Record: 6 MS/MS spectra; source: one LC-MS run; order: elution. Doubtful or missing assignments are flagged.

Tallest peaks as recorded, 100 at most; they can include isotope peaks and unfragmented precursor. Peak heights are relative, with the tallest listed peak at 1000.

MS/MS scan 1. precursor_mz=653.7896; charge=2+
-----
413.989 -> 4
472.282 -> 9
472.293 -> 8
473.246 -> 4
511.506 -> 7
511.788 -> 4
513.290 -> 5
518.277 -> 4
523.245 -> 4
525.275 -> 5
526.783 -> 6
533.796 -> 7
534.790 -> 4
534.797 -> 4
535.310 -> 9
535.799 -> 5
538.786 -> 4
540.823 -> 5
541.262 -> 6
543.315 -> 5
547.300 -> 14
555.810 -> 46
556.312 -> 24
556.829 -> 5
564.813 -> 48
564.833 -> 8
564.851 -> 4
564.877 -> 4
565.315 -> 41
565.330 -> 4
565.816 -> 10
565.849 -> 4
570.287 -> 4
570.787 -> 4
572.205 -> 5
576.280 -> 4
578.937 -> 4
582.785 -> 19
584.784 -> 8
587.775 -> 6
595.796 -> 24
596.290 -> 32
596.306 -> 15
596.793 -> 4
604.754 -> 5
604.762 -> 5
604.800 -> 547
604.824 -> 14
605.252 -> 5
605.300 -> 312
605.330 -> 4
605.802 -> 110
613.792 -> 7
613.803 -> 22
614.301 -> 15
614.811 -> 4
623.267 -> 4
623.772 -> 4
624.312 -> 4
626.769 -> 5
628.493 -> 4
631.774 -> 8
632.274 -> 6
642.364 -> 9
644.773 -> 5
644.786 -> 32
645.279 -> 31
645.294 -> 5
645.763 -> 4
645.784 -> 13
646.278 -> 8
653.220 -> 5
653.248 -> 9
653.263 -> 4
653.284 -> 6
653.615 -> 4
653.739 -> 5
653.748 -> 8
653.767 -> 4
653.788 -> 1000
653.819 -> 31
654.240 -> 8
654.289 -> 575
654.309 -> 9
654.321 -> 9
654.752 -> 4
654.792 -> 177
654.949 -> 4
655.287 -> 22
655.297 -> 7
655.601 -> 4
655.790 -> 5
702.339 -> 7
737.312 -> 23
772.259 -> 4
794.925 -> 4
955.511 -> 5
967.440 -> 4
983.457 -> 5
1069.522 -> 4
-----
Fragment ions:
* 472.293 = y4
* 570.287 = y9++
* 570.787 = y9++ M+1
* 604.800 = p-H3PO4++
* 605.300 = p-H3PO4++ M+1
* 605.802 = p-H3PO4++ M+2
* 642.364 = y6-H3PO4
* 644.786 = p-H2O++
* 645.279 = p-NH3++
* 645.784 = p-NH3++ M+1
* 653.788 = p++
* 654.289 = p++ M+1
* 737.312 = b6-H3PO4
* 983.457 = y8
Call: S[+79.9663]RSRTS[+79.9663]PVTR, 0.30; alternatively SRS[+79.9663]RTS[+79.9663]PVTR, 0.20; alternatively none of these, 0.50
The doubt is over which residue is modified.

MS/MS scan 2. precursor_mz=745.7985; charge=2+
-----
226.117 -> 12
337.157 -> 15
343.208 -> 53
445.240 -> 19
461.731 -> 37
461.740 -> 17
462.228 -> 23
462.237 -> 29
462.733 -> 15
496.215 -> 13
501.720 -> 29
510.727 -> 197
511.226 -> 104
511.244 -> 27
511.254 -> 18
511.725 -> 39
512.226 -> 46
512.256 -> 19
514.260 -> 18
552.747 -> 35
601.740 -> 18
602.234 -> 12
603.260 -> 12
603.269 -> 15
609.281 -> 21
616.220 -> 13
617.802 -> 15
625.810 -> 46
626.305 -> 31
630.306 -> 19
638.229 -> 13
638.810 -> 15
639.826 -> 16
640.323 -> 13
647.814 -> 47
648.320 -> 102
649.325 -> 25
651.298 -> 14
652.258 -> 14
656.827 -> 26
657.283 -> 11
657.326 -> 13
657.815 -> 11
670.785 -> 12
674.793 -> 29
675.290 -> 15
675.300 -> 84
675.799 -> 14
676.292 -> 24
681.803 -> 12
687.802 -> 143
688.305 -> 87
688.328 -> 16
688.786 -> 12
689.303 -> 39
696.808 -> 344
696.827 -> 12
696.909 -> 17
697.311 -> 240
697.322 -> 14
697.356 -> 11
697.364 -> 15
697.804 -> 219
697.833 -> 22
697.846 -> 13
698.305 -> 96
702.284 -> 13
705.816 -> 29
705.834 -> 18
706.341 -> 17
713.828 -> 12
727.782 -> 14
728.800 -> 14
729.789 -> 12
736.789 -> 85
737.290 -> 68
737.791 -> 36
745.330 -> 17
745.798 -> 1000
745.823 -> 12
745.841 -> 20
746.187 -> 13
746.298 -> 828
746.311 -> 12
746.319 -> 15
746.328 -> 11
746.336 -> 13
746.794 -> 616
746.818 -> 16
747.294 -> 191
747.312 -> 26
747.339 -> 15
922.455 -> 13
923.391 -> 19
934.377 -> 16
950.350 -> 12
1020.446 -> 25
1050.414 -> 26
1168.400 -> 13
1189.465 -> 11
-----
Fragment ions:
* 343.208 = y3
* 461.740 = y8-H3PO4++
* 501.720 = y8-H2O++
* 510.727 = y8++
* 511.226 = y8++ M+1
* 511.244 = int PPRC[+57.0215]
* 511.725 = y8++ M+2
* 512.226 = y8++ M+3
* 603.260 = y10-NH3++
* 696.808 = p-H3PO4++
* 697.311 = p-H3PO4++ M+1
* 736.789 = p-H2O++
* 737.290 = p-H2O++ M+1
* 737.791 = p-H2O++ M+2
* 745.798 = p++
* 923.391 = y7
* 1020.446 = y8
* 1050.414 = b9-H3PO4
Call: S[+79.9663]TTTPPRC[+57.0215]S[+79.9663]PAR, 0.50; alternatively ST[+79.9663]TTPPRC[+57.0215]S[+79.9663]PAR, 0.20; alternatively STTT[+79.9663]PPRC[+57.0215]S[+79.9663]PAR, 0.15; alternatively STT[+79.9663]TPPRC[+57.0215]S[+79.9663]PAR, 0.05
The doubt is over which residue is modified.

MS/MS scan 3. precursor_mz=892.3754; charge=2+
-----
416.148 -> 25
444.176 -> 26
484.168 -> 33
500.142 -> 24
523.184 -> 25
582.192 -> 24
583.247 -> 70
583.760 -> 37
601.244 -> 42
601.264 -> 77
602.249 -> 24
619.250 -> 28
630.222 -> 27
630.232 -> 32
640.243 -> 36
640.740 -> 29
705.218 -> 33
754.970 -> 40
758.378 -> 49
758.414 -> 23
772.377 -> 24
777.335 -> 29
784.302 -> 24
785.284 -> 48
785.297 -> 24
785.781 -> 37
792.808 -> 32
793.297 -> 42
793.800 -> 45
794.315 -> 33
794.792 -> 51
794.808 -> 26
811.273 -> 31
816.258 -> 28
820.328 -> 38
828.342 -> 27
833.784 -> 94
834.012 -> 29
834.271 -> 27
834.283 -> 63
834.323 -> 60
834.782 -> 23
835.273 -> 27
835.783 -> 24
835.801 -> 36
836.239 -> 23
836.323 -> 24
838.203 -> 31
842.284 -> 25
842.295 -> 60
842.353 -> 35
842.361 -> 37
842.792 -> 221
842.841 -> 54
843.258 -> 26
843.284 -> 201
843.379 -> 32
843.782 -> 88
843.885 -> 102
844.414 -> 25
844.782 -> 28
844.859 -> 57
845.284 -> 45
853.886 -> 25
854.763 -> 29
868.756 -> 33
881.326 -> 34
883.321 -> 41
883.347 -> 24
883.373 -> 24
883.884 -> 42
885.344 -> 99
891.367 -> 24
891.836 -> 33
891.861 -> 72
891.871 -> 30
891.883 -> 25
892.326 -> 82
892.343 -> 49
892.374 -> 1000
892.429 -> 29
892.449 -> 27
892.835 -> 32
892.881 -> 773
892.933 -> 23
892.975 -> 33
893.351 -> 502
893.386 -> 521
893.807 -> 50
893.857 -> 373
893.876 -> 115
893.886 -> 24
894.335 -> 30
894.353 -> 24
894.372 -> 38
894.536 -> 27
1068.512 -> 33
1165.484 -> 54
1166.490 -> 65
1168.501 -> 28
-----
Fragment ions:
* 583.247 = y9++
* 601.244 = b6-H2O
* 602.249 = b6-H2O M+1
* 619.250 = b6
* 758.378 = y6
* 777.335 = y13++
* 843.379 = p-H3PO4++
* 883.373 = p-H2O++
* 892.374 = p++
* 1165.484 = y9
* 1166.490 = y9 M+1
Call: TEDSSVPET[+79.9663]PDNERK, 0.90
Intensity explained: 20%
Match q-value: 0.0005

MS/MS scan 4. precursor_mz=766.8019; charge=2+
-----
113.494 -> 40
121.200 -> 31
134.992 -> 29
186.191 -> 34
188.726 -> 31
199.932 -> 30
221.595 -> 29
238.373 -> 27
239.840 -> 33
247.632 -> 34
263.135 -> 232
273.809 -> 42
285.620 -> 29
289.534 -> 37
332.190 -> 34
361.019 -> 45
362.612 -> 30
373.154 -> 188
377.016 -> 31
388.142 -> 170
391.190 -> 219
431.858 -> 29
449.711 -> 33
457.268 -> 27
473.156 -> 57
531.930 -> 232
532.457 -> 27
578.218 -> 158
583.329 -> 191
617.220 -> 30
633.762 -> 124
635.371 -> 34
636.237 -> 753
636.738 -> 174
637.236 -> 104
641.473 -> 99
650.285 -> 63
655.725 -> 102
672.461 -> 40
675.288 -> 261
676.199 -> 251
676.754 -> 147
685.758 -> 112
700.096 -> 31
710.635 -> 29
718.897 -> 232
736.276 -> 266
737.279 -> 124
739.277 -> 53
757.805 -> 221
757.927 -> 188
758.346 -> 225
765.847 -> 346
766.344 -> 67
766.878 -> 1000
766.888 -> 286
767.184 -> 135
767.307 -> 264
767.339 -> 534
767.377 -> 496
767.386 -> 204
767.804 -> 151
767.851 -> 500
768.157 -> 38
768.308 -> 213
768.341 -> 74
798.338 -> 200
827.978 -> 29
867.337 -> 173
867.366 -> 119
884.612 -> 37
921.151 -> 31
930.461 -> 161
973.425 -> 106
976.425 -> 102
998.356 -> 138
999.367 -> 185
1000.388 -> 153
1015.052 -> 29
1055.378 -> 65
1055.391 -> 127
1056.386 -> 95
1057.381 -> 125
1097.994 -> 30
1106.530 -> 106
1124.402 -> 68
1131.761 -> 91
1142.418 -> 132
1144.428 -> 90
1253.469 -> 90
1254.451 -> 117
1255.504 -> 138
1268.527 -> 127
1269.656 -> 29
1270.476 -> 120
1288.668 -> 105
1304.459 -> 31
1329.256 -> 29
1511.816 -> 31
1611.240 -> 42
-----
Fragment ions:
* 263.135 = b2
* 391.190 = b3
* 676.754 = y11-NH3++
* 736.276 = y5
* 737.279 = y5 M+1
* 757.805 = p-H2O++
* 998.356 = y7
* 1055.378 = y8
* 1124.402 = y9-H2O
* 1142.418 = y9
* 1270.476 = y10
Call: YVQSGMMMSQY[+79.9663]K, 0.90
Intensity explained: 13%

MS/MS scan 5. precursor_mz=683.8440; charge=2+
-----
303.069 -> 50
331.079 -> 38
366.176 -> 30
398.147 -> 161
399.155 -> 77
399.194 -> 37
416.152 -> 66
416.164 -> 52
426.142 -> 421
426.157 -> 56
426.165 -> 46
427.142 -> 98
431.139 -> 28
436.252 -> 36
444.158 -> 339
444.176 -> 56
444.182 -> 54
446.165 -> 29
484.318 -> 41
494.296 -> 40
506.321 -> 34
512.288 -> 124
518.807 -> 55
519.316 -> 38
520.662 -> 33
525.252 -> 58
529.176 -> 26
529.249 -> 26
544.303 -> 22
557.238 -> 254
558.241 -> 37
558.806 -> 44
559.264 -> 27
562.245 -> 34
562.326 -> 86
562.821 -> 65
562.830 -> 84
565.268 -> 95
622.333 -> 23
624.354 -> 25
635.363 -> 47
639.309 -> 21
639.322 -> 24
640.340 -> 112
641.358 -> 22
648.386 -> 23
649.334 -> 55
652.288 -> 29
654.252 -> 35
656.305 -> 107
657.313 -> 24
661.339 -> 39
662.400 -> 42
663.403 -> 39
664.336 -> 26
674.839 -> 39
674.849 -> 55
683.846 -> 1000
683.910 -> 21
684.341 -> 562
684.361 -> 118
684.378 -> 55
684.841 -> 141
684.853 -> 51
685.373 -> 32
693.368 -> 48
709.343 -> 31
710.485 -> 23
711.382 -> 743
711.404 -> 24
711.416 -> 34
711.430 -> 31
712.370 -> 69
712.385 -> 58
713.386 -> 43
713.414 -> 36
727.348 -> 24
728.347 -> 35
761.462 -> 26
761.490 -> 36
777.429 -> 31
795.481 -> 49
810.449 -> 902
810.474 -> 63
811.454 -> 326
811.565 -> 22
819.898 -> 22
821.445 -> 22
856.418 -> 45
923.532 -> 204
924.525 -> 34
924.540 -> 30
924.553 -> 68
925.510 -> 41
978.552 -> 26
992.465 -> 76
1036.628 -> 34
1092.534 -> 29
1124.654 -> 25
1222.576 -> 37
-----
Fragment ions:
* 303.069 = a2
* 366.176 = int HVE
* 416.152 = a3
* 426.142 = b3-H2O
* 427.142 = b3-H2O M+1
* 444.158 = b3
* 512.288 = y4
* 518.807 = y9++
* 557.238 = b4
* 558.241 = b4 M+1
* 562.326 = y10++
* 562.830 = y10++ M+1
* 622.333 = y5-H2O
* 640.340 = y5
* 656.305 = b5
* 657.313 = b5 M+1
* 674.839 = p-H2O++
* 683.846 = p++
* 693.368 = y6-H2O
* 709.343 = b6-H2O
* 711.382 = y6
* 727.348 = b6
* 810.449 = y7
* 811.454 = y7 M+1
* 923.532 = y8
* 924.540 = y8 M+1
* 992.465 = b8
* 1036.628 = y9
Call: Y[+79.9663]SLIVAQHVEK, 0.99
Intensity explained: 60%
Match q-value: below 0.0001

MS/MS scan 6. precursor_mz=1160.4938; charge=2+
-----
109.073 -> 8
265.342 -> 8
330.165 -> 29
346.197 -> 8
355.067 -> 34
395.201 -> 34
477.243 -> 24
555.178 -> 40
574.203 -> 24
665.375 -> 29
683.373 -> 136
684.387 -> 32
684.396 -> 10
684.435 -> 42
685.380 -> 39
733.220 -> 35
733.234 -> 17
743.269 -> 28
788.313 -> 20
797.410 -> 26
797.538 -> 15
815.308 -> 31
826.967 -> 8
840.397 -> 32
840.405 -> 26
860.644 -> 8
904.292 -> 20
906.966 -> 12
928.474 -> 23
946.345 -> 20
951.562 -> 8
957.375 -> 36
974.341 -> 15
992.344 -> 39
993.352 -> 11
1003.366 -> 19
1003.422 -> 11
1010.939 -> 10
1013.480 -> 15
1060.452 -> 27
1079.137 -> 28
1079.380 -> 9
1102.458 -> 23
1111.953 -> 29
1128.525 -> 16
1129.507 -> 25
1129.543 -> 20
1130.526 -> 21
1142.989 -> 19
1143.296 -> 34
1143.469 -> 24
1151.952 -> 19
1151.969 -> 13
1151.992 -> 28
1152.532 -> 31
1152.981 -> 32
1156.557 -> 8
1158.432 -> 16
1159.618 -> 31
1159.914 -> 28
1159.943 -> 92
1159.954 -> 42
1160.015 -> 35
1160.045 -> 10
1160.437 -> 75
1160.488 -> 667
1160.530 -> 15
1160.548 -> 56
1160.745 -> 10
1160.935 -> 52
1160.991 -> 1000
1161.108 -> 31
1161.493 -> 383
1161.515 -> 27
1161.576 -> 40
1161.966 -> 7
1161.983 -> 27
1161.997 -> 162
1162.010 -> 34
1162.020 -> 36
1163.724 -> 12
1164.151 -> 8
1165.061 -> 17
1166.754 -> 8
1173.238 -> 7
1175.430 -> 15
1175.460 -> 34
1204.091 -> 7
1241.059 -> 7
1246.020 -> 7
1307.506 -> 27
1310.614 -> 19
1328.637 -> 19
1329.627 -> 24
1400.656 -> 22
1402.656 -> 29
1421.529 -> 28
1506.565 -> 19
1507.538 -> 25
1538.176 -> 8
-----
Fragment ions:
* 330.165 = b3
* 555.178 = b4-H2O
* 665.375 = y6-H2O
* 683.373 = y6
* 733.220 = b5
* 797.410 = y7
* 974.341 = b8-H2O
* 992.344 = b8
* 993.352 = b8 M+1
* 1013.480 = y9
* 1079.380 = b9
* 1128.525 = y10
* 1151.969 = p-NH3++
* 1160.488 = p++
* 1307.506 = b11
* 1310.614 = y12-H2O
* 1328.637 = y12
Call: SLEY[+79.9663]C[+57.0215]STASIDSENPPDLNK, 0.85; alternatively none of these, 0.15
Intensity explained: 25%
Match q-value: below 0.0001

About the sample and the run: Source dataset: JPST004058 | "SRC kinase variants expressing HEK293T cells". In terms of species, the sample is from Homo sapiens. Enzyme used for proteolysis: trypsin.